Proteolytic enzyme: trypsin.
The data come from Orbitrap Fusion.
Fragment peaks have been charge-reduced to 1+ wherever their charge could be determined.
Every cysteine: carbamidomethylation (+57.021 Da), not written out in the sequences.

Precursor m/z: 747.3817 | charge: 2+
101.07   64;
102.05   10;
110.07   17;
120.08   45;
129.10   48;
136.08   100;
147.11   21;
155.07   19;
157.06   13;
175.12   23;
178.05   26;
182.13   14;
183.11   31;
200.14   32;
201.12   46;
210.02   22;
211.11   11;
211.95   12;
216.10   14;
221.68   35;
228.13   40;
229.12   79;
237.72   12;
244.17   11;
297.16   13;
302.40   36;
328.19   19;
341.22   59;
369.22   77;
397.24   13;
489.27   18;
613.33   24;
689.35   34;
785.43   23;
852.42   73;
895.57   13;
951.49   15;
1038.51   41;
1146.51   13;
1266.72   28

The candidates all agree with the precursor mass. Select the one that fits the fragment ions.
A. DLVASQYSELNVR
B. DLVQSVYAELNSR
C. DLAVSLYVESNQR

Answer: B

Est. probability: 0.99
Labelled peaks: 101.07 (Imm-Q); 102.05 (Imm-E); 136.08 (Imm-Y); 175.12 (y1); 201.12 (a2); 211.11 (b2-H2O); 229.12 (b2); 328.19 (b3); 341.22 (int(LVQ)); 489.27 (y4); 689.35 (y6); 852.42 (y7); 951.49 (y8); 1038.51 (y9)